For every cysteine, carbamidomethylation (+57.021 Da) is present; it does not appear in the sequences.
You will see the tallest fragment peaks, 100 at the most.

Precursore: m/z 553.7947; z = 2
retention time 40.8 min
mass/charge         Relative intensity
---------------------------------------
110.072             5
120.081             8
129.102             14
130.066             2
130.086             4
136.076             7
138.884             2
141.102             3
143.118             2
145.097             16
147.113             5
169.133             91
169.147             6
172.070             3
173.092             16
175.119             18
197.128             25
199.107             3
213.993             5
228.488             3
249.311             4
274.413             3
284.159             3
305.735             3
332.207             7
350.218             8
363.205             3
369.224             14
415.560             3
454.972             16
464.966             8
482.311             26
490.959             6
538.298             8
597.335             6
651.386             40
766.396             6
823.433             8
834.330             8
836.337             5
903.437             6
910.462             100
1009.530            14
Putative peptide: PVSGDLSYLR, 0.99
Mods: none
Calculated mass: 1105.5768 Da
Precursor error: -1.7 ppm
Bond coverage: 6 of 9
From protein: Inner nuclear membrane protein Man1 (LEMD3, Q9Y2U8)
Protein positions: 93-102
Order not fixed by the main ion series: G4-D5, S7-L9
Fragment assignments: 175.119 (y1), 538.298 (y4), 651.386 (y5), 823.433 (y7), 910.462 (y8), 1009.530 (y9), 197.128 (b2), 284.159 (b3), 169.133 (a2), 136.076 (immonium Y)

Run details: Sample origin: Homo sapiens. Proteins were proteolysed with trypsin. How were the ions fragmented? By HCD.